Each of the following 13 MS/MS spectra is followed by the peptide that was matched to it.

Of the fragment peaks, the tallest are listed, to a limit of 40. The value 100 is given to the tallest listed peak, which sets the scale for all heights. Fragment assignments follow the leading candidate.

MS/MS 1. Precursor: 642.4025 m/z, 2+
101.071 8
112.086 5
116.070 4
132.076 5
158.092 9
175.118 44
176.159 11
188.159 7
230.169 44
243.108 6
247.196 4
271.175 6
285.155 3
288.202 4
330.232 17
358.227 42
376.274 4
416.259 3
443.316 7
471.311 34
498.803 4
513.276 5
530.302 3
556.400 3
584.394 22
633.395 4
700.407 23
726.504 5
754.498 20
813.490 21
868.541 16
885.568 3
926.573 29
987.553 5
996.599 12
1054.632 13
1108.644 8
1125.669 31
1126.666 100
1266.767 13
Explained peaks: 175.118 -> y1 +R; 288.202 -> y2 +L; 416.259 -> y3 +Q; 530.302 -> y4 +N; 700.407 -> y6 +GL; 813.490 -> y7 +I; 926.573 -> y8 +L; 358.227 -> b1 +(tmt)-Q; 471.311 -> b2 +L; 584.394 -> b3 +I; 754.498 -> b5 +GL; 868.541 -> b6 +N; 996.599 -> b7 +Q; 158.092 -> y1-17; 271.175 -> y2-17; 513.276 -> y4-17; 330.232 -> a1; 443.316 -> a2; 556.400 -> a3; 726.504 -> a5; 633.395 -> parent-18(2+); 243.108 -> NQ internal; 285.155 -> GLN internal; 101.071 -> imm Q; 112.086 -> imm R-17; 230.169 -> tag ion
Best candidate: (tmt)-QLIGLNQLR
Conf.: secure

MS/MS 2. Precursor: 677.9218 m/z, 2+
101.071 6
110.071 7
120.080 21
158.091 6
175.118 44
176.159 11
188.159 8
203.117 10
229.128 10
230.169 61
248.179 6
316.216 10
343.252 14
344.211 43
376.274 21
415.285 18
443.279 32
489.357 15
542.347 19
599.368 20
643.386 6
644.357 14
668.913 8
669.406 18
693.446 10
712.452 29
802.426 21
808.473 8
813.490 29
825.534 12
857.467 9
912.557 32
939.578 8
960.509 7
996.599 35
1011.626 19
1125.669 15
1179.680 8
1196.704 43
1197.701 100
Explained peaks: 175.118 -> y1 +R; 643.386 -> y6; 813.490 -> y8 +GL; 912.557 -> y9 +V; 1011.626 -> y10 +V; 344.211 -> b1 +(tmt)-N; 443.279 -> b2 +V; 542.347 -> b3 +V; 599.368 -> b4 +G; 712.452 -> b5 +L; 825.534 -> b6 +L; 939.578 -> b7 +N; 996.599 -> b8 +G; 158.091 -> y1-17; 229.128 -> y2-17; 316.216 -> a1; 415.285 -> a2; 668.913 -> parent-18(2+); 669.406 -> parent-17(2+); 230.169 -> tag ion
Best candidate: (tmt)-NVVGLLNGLAR
Conf.: secure

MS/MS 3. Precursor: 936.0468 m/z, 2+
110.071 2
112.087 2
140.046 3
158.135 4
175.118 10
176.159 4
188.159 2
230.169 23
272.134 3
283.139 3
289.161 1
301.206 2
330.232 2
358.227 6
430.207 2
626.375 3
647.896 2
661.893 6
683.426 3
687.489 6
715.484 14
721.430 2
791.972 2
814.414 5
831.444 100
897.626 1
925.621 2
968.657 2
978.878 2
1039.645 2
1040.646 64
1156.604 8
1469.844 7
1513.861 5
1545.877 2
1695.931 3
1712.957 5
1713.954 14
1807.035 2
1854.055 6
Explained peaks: 175.118 -> y1 +R; 289.161 -> y2 +N; 831.444 -> y7; 1156.604 -> y10 +PID; 1513.861 -> y11 +K(tmt); 358.227 -> b1 +(tmt)-Q; 715.484 -> b2 +K(tmt); 925.621 -> b4 +PI; 1040.646 -> b5 +D; 626.375 -> b7(2+) +PN; 661.893 -> b8(2+) +A; 1469.844 -> b9 +F; 791.972 -> b10(2+) +I; 272.134 -> y2-17; 814.414 -> y7-17; 330.232 -> a1; 687.489 -> a2; 897.626 -> a4; 283.139 -> PNA internal; 430.207 -> PNAF internal; 683.426 -> K(tmt)PID internal; 112.087 -> imm R-17; 230.169 -> tag ion
Best candidate: (tmt)-QK(tmt)PIDPNAFINR
Conf.: secure

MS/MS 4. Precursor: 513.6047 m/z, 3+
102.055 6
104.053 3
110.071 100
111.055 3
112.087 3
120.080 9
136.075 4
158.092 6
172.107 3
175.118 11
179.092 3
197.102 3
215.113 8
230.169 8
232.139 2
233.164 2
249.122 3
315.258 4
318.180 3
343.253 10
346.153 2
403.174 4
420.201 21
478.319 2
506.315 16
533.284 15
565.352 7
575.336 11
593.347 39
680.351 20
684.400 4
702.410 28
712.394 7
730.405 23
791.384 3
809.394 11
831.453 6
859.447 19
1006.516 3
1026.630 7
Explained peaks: 175.118 -> y1 +R; 232.139 -> y2 +G; 420.201 -> y4 +GM; 533.284 -> y5 +L; 680.351 -> y6 +F; 809.394 -> y7 +E; 343.253 -> b1 +(tmt)-L; 506.315 -> b2 +Y; 593.347 -> b3 +S; 730.405 -> b4 +H; 859.447 -> b5 +E; 1006.516 -> b6 +F; 158.092 -> y1-17; 215.113 -> y2-17; 346.153 -> y3-17; 403.174 -> y4-17; 791.384 -> y7-18; 575.336 -> b3-18; 712.394 -> b4-18; 315.258 -> a1; 478.319 -> a2; 565.352 -> a3; 702.410 -> a4; 831.453 -> a5; 318.180 -> FLG internal; 102.055 -> imm E; 104.053 -> imm M; 110.071 -> imm H; 112.087 -> imm R-17; 120.080 -> imm F; 136.075 -> imm Y; 230.169 -> tag ion
Best candidate: (tmt)-LYSHEFLGMGR
Conf.: secure

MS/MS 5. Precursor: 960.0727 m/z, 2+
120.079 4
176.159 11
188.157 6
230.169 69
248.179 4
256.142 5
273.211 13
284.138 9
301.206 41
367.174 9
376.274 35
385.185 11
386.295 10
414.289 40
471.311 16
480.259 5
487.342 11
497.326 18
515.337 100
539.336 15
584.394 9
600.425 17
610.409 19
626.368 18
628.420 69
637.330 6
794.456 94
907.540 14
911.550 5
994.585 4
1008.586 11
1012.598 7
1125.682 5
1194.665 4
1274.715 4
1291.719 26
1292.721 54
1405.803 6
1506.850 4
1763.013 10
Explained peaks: 376.274 -> y1 +K(tmt); 539.336 -> y2 +Y; 626.368 -> y3 +S; 794.456 -> y5 +PA; 907.540 -> y6 +L; 1008.586 -> y7 +T; 1194.665 -> y8 +W; 1291.719 -> y9 +P; 301.206 -> b1 +(tmt)-A; 414.289 -> b2 +L; 515.337 -> b3 +T; 628.420 -> b4 +L; 911.550 -> b6 +PW; 1012.598 -> b7 +T; 1125.682 -> b8 +L; 497.326 -> b3-18; 610.409 -> b4-18; 994.585 -> b7-18; 273.211 -> a1; 386.295 -> a2; 487.342 -> a3; 600.425 -> a4; 256.142 -> PW-28 internal; 284.138 -> PW internal; 367.174 -> PWT-18 internal; 385.185 -> PWT internal; 230.169 -> tag ion
Best candidate: (tmt)-ALTLPWTLPASYK(tmt)
Conf.: secure

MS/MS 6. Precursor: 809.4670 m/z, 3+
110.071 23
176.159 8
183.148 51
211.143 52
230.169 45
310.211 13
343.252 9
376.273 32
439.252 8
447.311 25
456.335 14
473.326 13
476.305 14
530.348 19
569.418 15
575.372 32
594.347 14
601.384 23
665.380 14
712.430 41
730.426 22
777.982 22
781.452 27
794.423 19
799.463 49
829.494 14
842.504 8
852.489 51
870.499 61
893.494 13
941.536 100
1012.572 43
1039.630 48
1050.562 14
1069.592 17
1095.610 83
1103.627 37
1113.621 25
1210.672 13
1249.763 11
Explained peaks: 376.273 -> y1 +K(tmt); 447.311 -> y2 +A; 594.347 -> y3 +M(ox); 665.380 -> y4 +A; 794.423 -> y5 +E; 893.494 -> y6 +V; 1103.627 -> y8 +PL; 476.305 -> b2 +(tmt)-VF; 575.372 -> b3 +V; 712.430 -> b4 +H; 799.463 -> b5 +S; 870.499 -> b6 +A; 941.536 -> b7 +A; 1012.572 -> b8 +A; 1113.621 -> b9 +T; 1210.672 -> b10 +P; 530.348 -> y3-64; 601.384 -> y4-64; 730.426 -> y5-64; 829.494 -> y6-64; 1039.630 -> y8-64; 1249.763 -> y10-64; 781.452 -> b5-18; 852.489 -> b6-18; 1095.610 -> b9-18; 842.504 -> a6; 183.148 -> PI-28 internal; 211.143 -> PI internal; 310.211 -> PLV internal; 439.252 -> PLVE internal; 110.071 -> imm H; 230.169 -> tag ion
Best candidate: (tmt)-VFVHSAAATPIPLVEAM(ox)AK(tmt)
Conf.: secure

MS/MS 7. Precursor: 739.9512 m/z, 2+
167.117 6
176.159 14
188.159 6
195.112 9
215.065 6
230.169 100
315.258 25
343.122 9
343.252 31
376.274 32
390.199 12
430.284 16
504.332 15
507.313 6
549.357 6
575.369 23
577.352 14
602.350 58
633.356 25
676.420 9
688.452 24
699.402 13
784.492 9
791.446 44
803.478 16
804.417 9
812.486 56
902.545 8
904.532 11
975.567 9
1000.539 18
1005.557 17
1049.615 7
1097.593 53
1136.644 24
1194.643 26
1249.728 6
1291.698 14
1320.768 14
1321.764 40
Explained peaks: 376.274 -> y1 +K(tmt); 504.332 -> y2 +Q; 575.369 -> y3 +A; 688.452 -> y4 +I; 803.478 -> y5 +D; 902.545 -> y6 +V; 1049.615 -> y7 +F; 1136.644 -> y8 +S; 343.252 -> b1 +(tmt)-I; 430.284 -> b2 +S; 577.352 -> b3 +F; 676.420 -> b4 +V; 791.446 -> b5 +D; 904.532 -> b6 +I; 975.567 -> b7 +A; 315.258 -> a1; 549.357 -> a3; 230.169 -> tag ion
Best candidate: (tmt)-ISFVDIAQK(tmt)
Conf.: secure

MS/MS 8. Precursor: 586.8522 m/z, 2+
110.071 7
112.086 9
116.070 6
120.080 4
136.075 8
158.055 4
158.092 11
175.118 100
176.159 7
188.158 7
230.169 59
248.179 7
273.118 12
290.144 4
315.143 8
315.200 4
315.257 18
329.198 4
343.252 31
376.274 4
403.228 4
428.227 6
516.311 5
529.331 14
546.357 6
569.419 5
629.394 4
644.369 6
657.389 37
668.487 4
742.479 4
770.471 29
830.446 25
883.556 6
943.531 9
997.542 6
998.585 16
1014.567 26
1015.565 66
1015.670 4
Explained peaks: 175.118 -> y1 +R; 290.144 -> y2 +D; 403.228 -> y3 +I; 516.311 -> y4 +L; 644.369 -> y5 +Q; 830.446 -> y6 +W; 343.252 -> b1 +(tmt)-L; 529.331 -> b2 +W; 657.389 -> b3 +Q; 770.471 -> b4 +L; 883.556 -> b5 +I; 998.585 -> b6 +D; 158.092 -> y1-17; 273.118 -> y2-17; 315.257 -> a1; 629.394 -> a3; 742.479 -> a4; 315.143 -> WQ internal; 428.227 -> WQL internal; 112.086 -> imm R-17; 230.169 -> tag ion
Best candidate: (tmt)-LWQLIDR
Conf.: secure

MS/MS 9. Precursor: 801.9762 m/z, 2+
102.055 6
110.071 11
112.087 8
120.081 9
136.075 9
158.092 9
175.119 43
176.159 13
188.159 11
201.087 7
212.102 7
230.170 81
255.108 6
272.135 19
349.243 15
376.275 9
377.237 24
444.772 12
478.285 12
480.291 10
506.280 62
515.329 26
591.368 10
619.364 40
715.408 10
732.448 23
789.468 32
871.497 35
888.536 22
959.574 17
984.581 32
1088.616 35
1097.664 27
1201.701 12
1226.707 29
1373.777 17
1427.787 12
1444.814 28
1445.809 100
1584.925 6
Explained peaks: 175.119 -> y1 +R; 515.329 -> y4 +LIN; 715.408 -> y6 +AE; 871.497 -> y8 +GV; 984.581 -> y9 +I; 1097.664 -> y10 +I; 1226.707 -> y11 +E; 377.237 -> b1 +(tmt)-F; 506.280 -> b2 +E; 619.364 -> b3 +I; 732.448 -> b4 +I; 789.468 -> b5 +G; 888.536 -> b6 +V; 959.574 -> b7 +A; 1088.616 -> b8 +E; 1201.701 -> b9 +L; 158.092 -> y1-17; 272.135 -> y2-17; 349.243 -> a1; 478.285 -> a2; 591.368 -> a3; 201.087 -> AE internal; 102.055 -> imm E; 112.087 -> imm R-17; 120.081 -> imm F; 230.170 -> tag ion
Best candidate: (tmt)-FEIIGVAELINR
Conf.: secure

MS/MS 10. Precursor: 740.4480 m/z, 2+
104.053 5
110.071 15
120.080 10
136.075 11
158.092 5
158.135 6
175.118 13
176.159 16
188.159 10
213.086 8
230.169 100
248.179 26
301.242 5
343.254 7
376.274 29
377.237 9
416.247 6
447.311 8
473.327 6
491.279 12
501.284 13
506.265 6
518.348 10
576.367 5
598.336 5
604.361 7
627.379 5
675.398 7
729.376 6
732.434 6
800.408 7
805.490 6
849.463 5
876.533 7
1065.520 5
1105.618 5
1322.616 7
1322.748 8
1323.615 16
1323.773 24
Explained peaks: 376.274 -> y1 +K(tmt); 447.311 -> y2 +A; 518.348 -> y3 +A; 805.490 -> y6 +SSI; 876.533 -> y7 +A; 377.237 -> b1 +(tmt)-F; 491.279 -> b2 +N; 604.361 -> b3 +L; 675.398 -> b4 +A; 849.463 -> b6 +SS; 576.367 -> a3; 120.080 -> imm F; 230.169 -> tag ion
Best candidate: (tmt)-FNLASSIAAK(tmt)
Conf.: secure

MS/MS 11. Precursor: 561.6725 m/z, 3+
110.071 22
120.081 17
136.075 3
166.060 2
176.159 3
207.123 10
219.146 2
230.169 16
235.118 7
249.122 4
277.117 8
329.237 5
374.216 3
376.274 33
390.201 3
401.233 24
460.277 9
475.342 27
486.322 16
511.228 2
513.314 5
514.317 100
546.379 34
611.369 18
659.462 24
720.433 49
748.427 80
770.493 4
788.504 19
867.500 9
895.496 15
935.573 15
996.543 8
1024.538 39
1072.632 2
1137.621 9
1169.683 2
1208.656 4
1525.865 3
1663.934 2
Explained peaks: 376.274 -> y1 +K(tmt); 475.342 -> y2 +V; 546.379 -> y3 +A; 659.462 -> y4 +L; 788.504 -> y5 +E; 935.573 -> y6 +F; 1072.632 -> y7 +H; 1169.683 -> y8 +P; 401.233 -> b2 +(tmt)-GN; 514.317 -> b3 +L; 611.369 -> b4 +P; 748.427 -> b5 +H; 895.496 -> b6 +F; 1024.538 -> b7 +E; 1137.621 -> b8 +L; 1208.656 -> b9 +A; 770.493 -> y5-18; 486.322 -> a3; 720.433 -> a5; 867.500 -> a6; 996.543 -> a7; 207.123 -> PH-28 internal; 235.118 -> PH internal; 249.122 -> FE-28 internal; 277.117 -> FE internal; 390.201 -> FEL internal; 511.228 -> PHFE internal; 110.071 -> imm H; 120.081 -> imm F; 230.169 -> tag ion
Best candidate: (tmt)-GNLPHFELAVK(tmt)
Conf.: secure

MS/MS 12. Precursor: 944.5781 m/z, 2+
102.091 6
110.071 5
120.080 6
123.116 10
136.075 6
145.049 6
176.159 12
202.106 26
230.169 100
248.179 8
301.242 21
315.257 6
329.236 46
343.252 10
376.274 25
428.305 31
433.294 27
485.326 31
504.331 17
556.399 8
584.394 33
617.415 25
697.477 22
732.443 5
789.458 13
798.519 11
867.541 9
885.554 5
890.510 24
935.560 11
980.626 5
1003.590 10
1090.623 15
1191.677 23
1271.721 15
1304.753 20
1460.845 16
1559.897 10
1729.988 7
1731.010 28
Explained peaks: 376.274 -> y1 +K(tmt); 433.294 -> y2 +G; 504.331 -> y3 +A; 617.415 -> y4 +L; 732.443 -> y5 +D; 789.458 -> y6 +G; 890.510 -> y7 +T; 1003.590 -> y8 +L; 1090.623 -> y9 +S; 1191.677 -> y10 +T; 1304.753 -> y11 +L; 1460.845 -> y13 +GV; 1559.897 -> y14 +V; 329.236 -> b1 +(tmt)-V; 428.305 -> b2 +V; 485.326 -> b3 +G; 584.394 -> b4 +V; 697.477 -> b5 +L; 798.519 -> b6 +T; 885.554 -> b7 +S; 1271.721 -> b11; 867.541 -> b7-18; 980.626 -> b8-18; 301.242 -> a1; 556.399 -> a4; 935.560 -> parent-18(2+); 230.169 -> tag ion
Best candidate: (tmt)-VVGVLTSLTGDLAGK(tmt)
Conf.: secure

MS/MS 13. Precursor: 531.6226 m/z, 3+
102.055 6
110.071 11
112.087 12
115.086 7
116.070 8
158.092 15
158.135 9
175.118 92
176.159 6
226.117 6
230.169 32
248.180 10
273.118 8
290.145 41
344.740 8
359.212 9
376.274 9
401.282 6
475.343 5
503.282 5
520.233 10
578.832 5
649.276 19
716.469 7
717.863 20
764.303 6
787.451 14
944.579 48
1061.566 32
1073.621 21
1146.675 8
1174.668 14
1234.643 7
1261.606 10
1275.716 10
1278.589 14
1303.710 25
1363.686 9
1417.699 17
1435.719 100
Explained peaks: 175.118 -> y1 +R; 290.145 -> y2 +D; 520.233 -> y4 +TE; 649.276 -> y5 +E; 764.303 -> y6 +D; 1234.643 -> y8 +K(tmt)I; 359.212 -> b1 +(tmt)-E; 716.469 -> b2 +K(tmt); 944.579 -> b4 +ID; 1073.621 -> b5 +E; 1174.668 -> b6 +T; 1303.710 -> b7 +E; 158.092 -> y1-17; 273.118 -> y2-17; 578.832 -> b6-18(2+); 1146.675 -> a6; 1275.716 -> a7; 102.055 -> imm E; 112.087 -> imm R-17; 230.169 -> tag ion
Best candidate: (tmt)-EK(tmt)IDETEDR
Conf.: secure

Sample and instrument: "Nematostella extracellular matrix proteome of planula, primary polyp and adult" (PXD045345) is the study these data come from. Species sampled: Nematostella vectensis. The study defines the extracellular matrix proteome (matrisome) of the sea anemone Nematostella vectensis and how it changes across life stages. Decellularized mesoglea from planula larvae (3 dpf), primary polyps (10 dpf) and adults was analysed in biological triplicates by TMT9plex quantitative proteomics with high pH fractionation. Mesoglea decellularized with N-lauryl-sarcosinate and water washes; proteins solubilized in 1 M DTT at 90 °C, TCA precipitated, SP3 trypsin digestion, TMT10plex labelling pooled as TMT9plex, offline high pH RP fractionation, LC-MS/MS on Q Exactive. Proteolysis: trypsin. Spectra from Q Exactive.